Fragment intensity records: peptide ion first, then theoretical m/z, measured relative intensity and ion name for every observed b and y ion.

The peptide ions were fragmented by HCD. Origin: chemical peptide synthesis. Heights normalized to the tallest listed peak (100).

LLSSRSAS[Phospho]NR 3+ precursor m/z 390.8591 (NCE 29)
175.119 78 y1
227.175 72 b2
289.162 78 y2
385.669 7 y6++
472.701 100 y8++
529.243 37 y9++

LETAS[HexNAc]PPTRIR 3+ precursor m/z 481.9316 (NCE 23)
243.134 21 b2
344.182 1 b3
370.232 2 y6++
515.288 3 y7++
550.807 9 y8++
601.330 100 y9++
665.852 25 y10++

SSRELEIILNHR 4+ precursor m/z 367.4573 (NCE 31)
156.593 2 y2++
175.071 3 b2
175.119 30 y1
213.614 2 y3++
230.611 2 b4++
270.156 14 y4++
287.153 1 b5++
312.178 23 y2
326.698 20 y5++
331.172 11 b3
351.674 1 b6++
383.240 4 y6++
426.221 55 y3
460.215 28 b4
521.301 1 b9++
539.305 100 y4
573.299 18 b5
652.389 38 y5
702.342 17 b6
765.473 4 y6
815.426 4 b7

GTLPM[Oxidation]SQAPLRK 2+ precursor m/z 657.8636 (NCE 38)
147.113 4 y1
159.076 9 b2
303.214 4 y2
400.243 3 y7++
416.298 3 y3
473.761 8 y8++
513.351 46 y4
522.287 51 y9++
584.388 41 y5
712.446 24 y6
799.478 100 y7
946.514 21 y8
1043.567 37 y9

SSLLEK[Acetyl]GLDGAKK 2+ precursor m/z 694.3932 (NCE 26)
147.113 18 y1
275.208 7 y2
288.155 46 b3
401.239 27 b4
403.266 34 y4
494.277 6 y9++
518.293 26 y5
530.282 18 b5
550.819 75 y10++
607.361 62 y11++
631.377 8 y6
650.877 19 y12++
688.399 82 y7
700.388 8 b6
757.409 6 b7
858.504 73 y8
985.520 8 b9
987.547 100 y9
1100.631 66 y10

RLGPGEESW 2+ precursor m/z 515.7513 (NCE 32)
205.097 83 y1
270.192 11 b2
292.129 55 y2
305.669 2 b6++
327.214 13 b3
370.190 2 b7++
413.706 3 b8++
421.172 2 y3
424.267 2 b4
481.288 16 b5
610.331 61 b6
704.289 3 y6
739.373 100 b7
761.310 2 y7
826.405 87 b8

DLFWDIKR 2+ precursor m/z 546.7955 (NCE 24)
175.119 8 y1
229.118 38 b2
303.214 4 y2
359.206 10 y5++
376.187 22 b3
416.298 9 y3
432.740 100 y6++
489.282 28 y7++
531.325 35 y4
562.266 4 b4
677.293 4 b5
717.404 69 y5
790.377 2 b6
864.473 40 y6

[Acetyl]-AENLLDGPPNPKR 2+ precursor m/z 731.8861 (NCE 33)
175.119 14 y1
243.098 28 b2
303.214 1 y2
354.711 4 y6++
357.140 85 b3
383.222 8 y7++
400.267 18 y3
440.735 1 y8++
470.225 41 b4
497.277 8 y9++
514.310 3 y4
553.819 3 y10++
583.309 5 b5
610.841 4 y11++
611.362 11 y5
675.362 3 y12++
708.415 32 y6
765.437 100 y7
880.464 61 y8
993.548 44 y9
1106.632 9 y10
1220.675 4 y11

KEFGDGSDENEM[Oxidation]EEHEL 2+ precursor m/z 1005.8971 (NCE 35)
258.145 33 b2
398.203 100 y3
405.213 37 b3
462.235 12 b4
527.246 18 y4
577.262 51 b5
634.283 5 b6
656.289 16 y5
721.315 7 b7
803.324 16 y6
836.342 24 b8
875.828 24 b15++
932.367 7 y7
940.350 22 b16++
965.385 28 b9
1046.410 11 y8
1079.428 13 b10
1175.452 7 y9
1208.470 20 b11

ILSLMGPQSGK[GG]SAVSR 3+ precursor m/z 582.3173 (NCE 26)
175.119 1 y1
227.175 21 b2
262.151 4 y2
314.207 6 b3
361.219 2 y3
427.292 1 b4
432.257 2 y4
453.244 2 y8++
519.289 6 y5
558.332 2 b5
565.799 18 y10++
594.310 43 y11++
659.830 41 y12++
716.372 12 y13++
759.888 100 y14++
761.426 2 y6
816.430 17 y15++
818.448 5 y7
905.480 6 y8
1130.591 3 y10
1187.613 4 y11

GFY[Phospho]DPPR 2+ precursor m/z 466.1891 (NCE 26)
175.119 11 y1
205.097 17 b2
272.172 5 y2
369.224 100 y3
437.678 18 y6++
448.127 13 b3
484.251 9 y4
563.154 19 b4
660.207 1 b5
727.281 33 y5

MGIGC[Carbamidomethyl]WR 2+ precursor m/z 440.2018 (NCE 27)
175.119 4 y1
189.069 22 b2
302.153 5 b3
346.171 8 y5++
361.198 4 y2
521.229 8 y3
578.250 91 y4
691.334 26 y5
748.356 100 y6

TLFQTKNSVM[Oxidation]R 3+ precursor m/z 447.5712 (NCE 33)
175.119 28 y1
215.139 58 b2
322.154 13 y2
362.207 3 b3
375.700 10 y6++
421.223 10 y3
426.224 33 y7++
490.253 24 y8++
508.255 34 y4
563.787 100 y9++
620.329 15 y10++
622.298 76 y5
750.393 34 y6
851.440 73 y7
979.499 5 y8

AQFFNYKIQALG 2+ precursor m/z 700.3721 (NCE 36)
189.123 13 y2
200.103 100 b2
260.160 2 y3
347.171 20 b3
388.219 2 y4
494.240 2 b4
608.283 2 b5
629.398 6 y6
771.346 6 b6
792.461 3 y7
899.441 2 b7
906.504 3 y8
1012.525 10 b8
1053.573 2 y9
1140.584 2 b9
1211.621 1 b10